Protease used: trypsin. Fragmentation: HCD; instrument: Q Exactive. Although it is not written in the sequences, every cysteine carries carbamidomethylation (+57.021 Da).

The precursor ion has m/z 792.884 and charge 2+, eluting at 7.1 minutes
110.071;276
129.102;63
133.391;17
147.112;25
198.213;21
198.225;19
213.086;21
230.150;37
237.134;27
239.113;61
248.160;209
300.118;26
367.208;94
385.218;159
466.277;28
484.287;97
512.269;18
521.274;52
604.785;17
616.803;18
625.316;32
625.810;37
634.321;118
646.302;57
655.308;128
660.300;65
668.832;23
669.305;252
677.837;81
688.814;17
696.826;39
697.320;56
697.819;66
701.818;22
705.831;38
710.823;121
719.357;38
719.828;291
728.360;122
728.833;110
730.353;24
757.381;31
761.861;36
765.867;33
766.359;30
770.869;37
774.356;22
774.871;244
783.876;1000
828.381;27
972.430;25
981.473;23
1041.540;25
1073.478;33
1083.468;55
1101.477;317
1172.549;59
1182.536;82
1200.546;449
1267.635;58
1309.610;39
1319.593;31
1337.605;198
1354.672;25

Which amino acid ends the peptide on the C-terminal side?
Lysine, written K.

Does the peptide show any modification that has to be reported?
None.

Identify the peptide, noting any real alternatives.
ETSPEQRGSEVHTK
Probability correct: 0.99

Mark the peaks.
immonium H	110.071
y1-18	129.102
y1	147.112
b2-18	213.086
y2-18	230.150
internal-VH	237.134
internal-HT	239.113
y2	248.160
b3-18	300.118
y3-18	367.208
y3	385.218
y4-18	466.277
y4	484.287
y9-18^2	512.269
y9^2	521.274
y11-18^2	625.316
y11-17^2	625.810
y11^2	634.321
b12-18^2	660.300
y12-18^2	668.832
b12^2	669.305
y12^2	677.837
b13-18^2	710.823
y13-18^2	719.357
b13^2	719.828
y13^2	728.360
y7	757.381
p-18^2	783.876
b7	828.381
b9	972.430
y9	1041.540
a10	1073.478
b10-18	1083.468
b10	1101.477
a11	1172.549
b11-18	1182.536
b11	1200.546
y11	1267.635
a12	1309.610
b12-18	1319.593
b12	1337.605
y12	1354.672

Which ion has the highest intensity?
The peak at m/z 783.876 is the ion p-18^2, which here means the whole peptide after loss of water.